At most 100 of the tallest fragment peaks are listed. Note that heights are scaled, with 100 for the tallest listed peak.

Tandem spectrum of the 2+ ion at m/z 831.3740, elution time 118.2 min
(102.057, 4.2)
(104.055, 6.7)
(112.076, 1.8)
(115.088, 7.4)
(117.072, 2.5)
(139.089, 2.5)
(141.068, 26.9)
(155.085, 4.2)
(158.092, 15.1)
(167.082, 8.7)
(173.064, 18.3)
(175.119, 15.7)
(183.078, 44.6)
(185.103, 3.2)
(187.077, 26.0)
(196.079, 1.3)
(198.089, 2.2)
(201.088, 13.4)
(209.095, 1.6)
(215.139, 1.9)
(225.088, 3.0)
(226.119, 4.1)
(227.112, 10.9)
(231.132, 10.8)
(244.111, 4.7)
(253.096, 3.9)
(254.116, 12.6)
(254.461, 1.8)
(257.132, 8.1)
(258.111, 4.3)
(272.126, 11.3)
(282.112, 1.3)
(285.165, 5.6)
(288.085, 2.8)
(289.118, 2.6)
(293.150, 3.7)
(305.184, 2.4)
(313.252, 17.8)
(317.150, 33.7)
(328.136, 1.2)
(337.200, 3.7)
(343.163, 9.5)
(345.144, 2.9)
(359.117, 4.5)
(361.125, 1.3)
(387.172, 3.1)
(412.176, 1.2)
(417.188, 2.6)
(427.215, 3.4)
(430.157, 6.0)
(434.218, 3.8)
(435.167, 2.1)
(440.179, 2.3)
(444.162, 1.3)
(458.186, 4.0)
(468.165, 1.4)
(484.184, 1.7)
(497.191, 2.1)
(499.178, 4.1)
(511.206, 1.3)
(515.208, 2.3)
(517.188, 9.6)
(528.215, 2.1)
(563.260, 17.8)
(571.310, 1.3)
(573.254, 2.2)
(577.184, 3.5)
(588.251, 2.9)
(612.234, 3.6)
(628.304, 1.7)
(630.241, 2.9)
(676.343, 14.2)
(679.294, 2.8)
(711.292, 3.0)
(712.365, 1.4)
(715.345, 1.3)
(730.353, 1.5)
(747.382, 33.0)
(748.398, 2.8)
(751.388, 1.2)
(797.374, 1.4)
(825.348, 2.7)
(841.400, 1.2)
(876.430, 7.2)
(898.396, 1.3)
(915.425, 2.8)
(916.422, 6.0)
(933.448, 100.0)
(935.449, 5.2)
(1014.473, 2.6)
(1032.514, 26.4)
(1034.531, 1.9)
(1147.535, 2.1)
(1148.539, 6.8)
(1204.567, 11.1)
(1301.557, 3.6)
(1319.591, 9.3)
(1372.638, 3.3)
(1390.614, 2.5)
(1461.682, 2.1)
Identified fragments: 175.119 (y1 +R), 434.218 (y3 +QM), 563.260 (y4 +E), 676.343 (y5 +L), 747.382 (y6 +A), 876.430 (y7 +E), 933.448 (y8 +G), 1032.514 (y9 +V), 1147.535 (y10 +D), 1204.567 (y11 +G), 1319.591 (y12 +D), 1390.614 (y13 +A), 1461.682 (y14 +A), 201.088 (b2 +[+42.0106]-AS), 272.126 (b3 +A), 343.163 (b4 +A), 458.186 (b5 +D), 515.208 (b6 +G), 630.241 (b7 +D), 158.092 (y1-NH3), 417.188 (y3-NH3), 730.353 (y6-NH3), 915.425 (y8-H2O), 916.422 (y8-NH3), 1301.557 (y12-H2O), 1372.638 (y13-H2O), 183.078 (b2-H2O), 254.116 (b3-H2O), 440.179 (b5-H2O), 497.191 (b6-H2O), 612.234 (b7-H2O), 711.292 (b8-H2O), 258.111 (internal-EQ), 288.085 (internal-DGD), 359.117 (internal-ADGD), 104.055 (immonium M)
ID: [+42.0106]-ASAADGDVGEALEQMR
Probability: 99%
Not ruled out: nothing close
Modified residues: acetylation on the N-terminus; Molecular formula: C66H108N20O28S; Calculated mass: 1660.7363 Da; Mass error: -1.7 ppm; Explained intensity: 56%; Bond coverage: 13 of 15; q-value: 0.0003; Order not shown by the fragments: A1-S2, Q14-M15

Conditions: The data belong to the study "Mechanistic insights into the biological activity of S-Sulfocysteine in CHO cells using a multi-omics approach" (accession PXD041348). The specimen is from Cricetulus griseus. Sample conditions: run type: fraction series; strain: CHO-K1 GS; material: cells; extract: tryptic peptides, high pH reversed-phase fraction; fraction: fraction 1. Cleaved with trypsin. Instrument: timsTOF Pro.